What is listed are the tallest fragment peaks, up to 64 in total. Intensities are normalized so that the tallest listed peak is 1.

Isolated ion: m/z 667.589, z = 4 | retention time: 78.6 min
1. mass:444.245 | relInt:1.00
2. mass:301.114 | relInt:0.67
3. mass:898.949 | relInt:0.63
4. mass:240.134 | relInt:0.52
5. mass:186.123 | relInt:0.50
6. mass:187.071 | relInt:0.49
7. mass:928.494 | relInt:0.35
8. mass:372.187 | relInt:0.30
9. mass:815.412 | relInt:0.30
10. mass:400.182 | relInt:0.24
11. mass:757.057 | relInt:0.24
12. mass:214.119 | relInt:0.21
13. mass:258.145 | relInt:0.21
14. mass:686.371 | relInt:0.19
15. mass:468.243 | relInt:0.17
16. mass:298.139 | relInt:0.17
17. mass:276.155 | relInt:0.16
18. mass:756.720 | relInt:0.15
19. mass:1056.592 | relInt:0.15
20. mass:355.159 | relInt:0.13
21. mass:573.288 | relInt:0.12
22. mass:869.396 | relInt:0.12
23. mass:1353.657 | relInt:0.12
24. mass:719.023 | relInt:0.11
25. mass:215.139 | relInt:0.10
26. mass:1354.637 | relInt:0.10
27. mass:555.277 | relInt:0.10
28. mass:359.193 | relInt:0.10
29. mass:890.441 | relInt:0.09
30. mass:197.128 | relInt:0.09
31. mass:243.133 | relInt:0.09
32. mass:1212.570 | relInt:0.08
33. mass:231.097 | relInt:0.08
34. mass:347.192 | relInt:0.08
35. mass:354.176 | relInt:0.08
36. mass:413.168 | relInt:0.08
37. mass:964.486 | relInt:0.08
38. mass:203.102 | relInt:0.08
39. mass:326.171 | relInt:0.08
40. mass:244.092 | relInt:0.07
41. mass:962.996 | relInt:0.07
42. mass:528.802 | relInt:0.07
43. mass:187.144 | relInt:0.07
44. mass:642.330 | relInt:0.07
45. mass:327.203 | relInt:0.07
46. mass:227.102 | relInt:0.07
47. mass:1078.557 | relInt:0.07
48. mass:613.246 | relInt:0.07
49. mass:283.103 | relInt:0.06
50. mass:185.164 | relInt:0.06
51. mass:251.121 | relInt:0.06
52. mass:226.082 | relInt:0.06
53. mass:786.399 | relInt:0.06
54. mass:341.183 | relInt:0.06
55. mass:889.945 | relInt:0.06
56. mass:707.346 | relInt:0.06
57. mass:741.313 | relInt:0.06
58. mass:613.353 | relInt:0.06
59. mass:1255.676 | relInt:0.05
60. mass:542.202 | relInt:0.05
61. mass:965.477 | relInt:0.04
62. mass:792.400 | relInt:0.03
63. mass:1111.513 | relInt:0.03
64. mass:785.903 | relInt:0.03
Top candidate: GENVITEKPEGEEAQKLEIEPAEK
Match confidence: very strong
Modifications: none
Formula: C114H187N29O44
Calculated mass: 2666.3287 Da
Share of listed intensity explained: 80%
Cleavages seen: 16 of 23
Observed mass: 2666.327 Da
Matched peaks:
1. mass:444.245 | relInt:1.00 | id:y4
2. mass:301.114 | relInt:0.67 | id:b3
3. mass:898.949 | relInt:0.63 | id:y16++
4. mass:240.134 | relInt:0.52 | id:?
5. mass:186.123 | relInt:0.50 | id:internal-NV-CO
6. mass:187.071 | relInt:0.49 | id:b2
7. mass:928.494 | relInt:0.35 | id:y8
8. mass:372.187 | relInt:0.30 | id:a4
9. mass:815.412 | relInt:0.30 | id:y7
10. mass:400.182 | relInt:0.24 | id:b4
11. mass:757.057 | relInt:0.24 | id:y20+++ isotope
12. mass:214.119 | relInt:0.21 | id:internal-NV
13. mass:258.145 | relInt:0.21 | id:y2-H2O
14. mass:686.371 | relInt:0.19 | id:y6
15. mass:468.243 | relInt:0.17 | id:?
16. mass:298.139 | relInt:0.17 | id:internal-EPA
17. mass:276.155 | relInt:0.16 | id:y2
18. mass:756.720 | relInt:0.15 | id:y20+++
19. mass:1056.592 | relInt:0.15 | id:y9
20. mass:355.159 | relInt:0.13 | id:?
21. mass:573.288 | relInt:0.12 | id:y5
22. mass:869.396 | relInt:0.12 | id:?
23. mass:1353.657 | relInt:0.12 | id:?
24. mass:719.023 | relInt:0.11 | id:y19+++
25. mass:215.139 | relInt:0.10 | id:internal-IT
26. mass:1354.637 | relInt:0.10 | id:?
27. mass:555.277 | relInt:0.10 | id:y5-H2O
28. mass:359.193 | relInt:0.10 | id:internal-TEK
29. mass:890.441 | relInt:0.09 | id:y16-NH3++
30. mass:197.128 | relInt:0.09 | id:internal-IT-H2O
31. mass:243.133 | relInt:0.09 | id:internal-LE
32. mass:1212.570 | relInt:0.08 | id:?
33. mass:231.097 | relInt:0.08 | id:internal-TE
34. mass:347.192 | relInt:0.08 | id:y3
35. mass:354.176 | relInt:0.08 | id:?
36. mass:413.168 | relInt:0.08 | id:internal-PEGE
37. mass:964.486 | relInt:0.08 | id:?
38. mass:203.102 | relInt:0.08 | id:internal-TE-CO
39. mass:326.171 | relInt:0.08 | id:?
40. mass:244.092 | relInt:0.07 | id:internal-EN
41. mass:962.996 | relInt:0.07 | id:y17++
42. mass:528.802 | relInt:0.07 | id:y9++
43. mass:187.144 | relInt:0.07 | id:internal-IT-CO
44. mass:642.330 | relInt:0.07 | id:y17+++
45. mass:327.203 | relInt:0.07 | id:internal-NVI
46. mass:227.102 | relInt:0.07 | id:internal-PE
47. mass:1078.557 | relInt:0.07 | id:?
48. mass:613.246 | relInt:0.07 | id:internal-PEGEEA
49. mass:283.103 | relInt:0.06 | id:b3-H2O
50. mass:185.164 | relInt:0.06 | id:?
51. mass:251.121 | relInt:0.06 | id:?
52. mass:226.082 | relInt:0.06 | id:internal-EN-H2O
53. mass:786.399 | relInt:0.06 | id:y14++ isotope
54. mass:341.183 | relInt:0.06 | id:internal-TEK-H2O
55. mass:889.945 | relInt:0.06 | id:y16-H2O++
56. mass:707.346 | relInt:0.06 | id:?
57. mass:741.313 | relInt:0.06 | id:?
58. mass:613.353 | relInt:0.06 | id:?
59. mass:1255.676 | relInt:0.05 | id:y11
60. mass:542.202 | relInt:0.05 | id:?
61. mass:965.477 | relInt:0.04 | id:?
62. mass:792.400 | relInt:0.03 | id:?
63. mass:1111.513 | relInt:0.03 | id:?
64. mass:785.903 | relInt:0.03 | id:y14++

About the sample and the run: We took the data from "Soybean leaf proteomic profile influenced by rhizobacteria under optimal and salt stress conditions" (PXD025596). The sample was taken from Glycine max. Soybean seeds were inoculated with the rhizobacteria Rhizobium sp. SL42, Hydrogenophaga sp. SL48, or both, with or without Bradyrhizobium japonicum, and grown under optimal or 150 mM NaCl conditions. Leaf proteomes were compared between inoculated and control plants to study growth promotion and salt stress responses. Enzyme: trypsin. Note that the instrument was Q Exactive HF.